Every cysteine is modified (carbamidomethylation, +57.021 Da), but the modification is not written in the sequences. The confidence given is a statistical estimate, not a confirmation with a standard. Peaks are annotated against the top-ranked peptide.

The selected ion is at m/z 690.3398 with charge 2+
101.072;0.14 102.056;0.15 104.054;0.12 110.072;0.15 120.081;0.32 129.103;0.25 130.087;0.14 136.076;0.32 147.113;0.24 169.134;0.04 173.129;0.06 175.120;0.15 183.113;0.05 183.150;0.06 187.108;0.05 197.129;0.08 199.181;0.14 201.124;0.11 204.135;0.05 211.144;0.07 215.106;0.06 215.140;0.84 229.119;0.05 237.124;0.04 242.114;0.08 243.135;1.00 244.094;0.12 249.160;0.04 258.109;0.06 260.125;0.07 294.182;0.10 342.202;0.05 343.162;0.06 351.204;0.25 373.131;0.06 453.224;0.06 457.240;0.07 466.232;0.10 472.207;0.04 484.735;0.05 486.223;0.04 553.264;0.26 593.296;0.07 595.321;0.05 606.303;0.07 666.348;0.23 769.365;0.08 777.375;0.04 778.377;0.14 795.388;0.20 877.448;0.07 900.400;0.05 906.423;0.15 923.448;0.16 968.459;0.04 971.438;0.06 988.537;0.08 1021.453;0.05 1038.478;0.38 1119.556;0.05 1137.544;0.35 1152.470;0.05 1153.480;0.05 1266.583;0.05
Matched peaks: y1 +K at 147.113; y2 +F at 294.182; y3 +G at 351.204; y4 +N(+0.98) at 466.232; y5 +S at 553.264; y6 +L at 666.348; y7 +E at 795.388; y8 +Q at 923.448; y9 +D at 1038.478; y10 +V at 1137.544; y11 +E at 1266.583; b2 +LE at 243.135; b3 +V at 342.202; y1-H2O at 129.103; y1-NH3 at 130.087; y7-H2O at 777.375; y8-NH3 at 906.423; y8-H2O^2 at 453.224; y9-NH3 at 1021.453; a2 at 215.140; LS-CO internal at 173.129; LS-H2O internal at 183.113; LS internal at 201.124; EV internal at 229.119; DQ internal at 244.094; QE internal at 258.109; VDQ internal at 343.162; EVDQ internal at 472.207; DQEL internal at 486.223; Imm-Q at 101.072; Imm-E at 102.056; Imm-F at 120.081
What it could be:
  LEVDQELSN(+0.98)GFK: confident, 99%
Mass error: +2.5 ppm; Share of listed intensity explained: 71%; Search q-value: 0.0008; Source protein: Torsin-1A-interacting protein 1 (TOR1AIP1, Q5JTV8); Protein's organism: Homo sapiens

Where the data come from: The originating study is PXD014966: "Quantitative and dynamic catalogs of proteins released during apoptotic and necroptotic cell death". Species sampled: Homo sapiens. Sample conditions: time: 7 h; method: label-free. The digesting enzyme was trypsin. These are HCD spectra.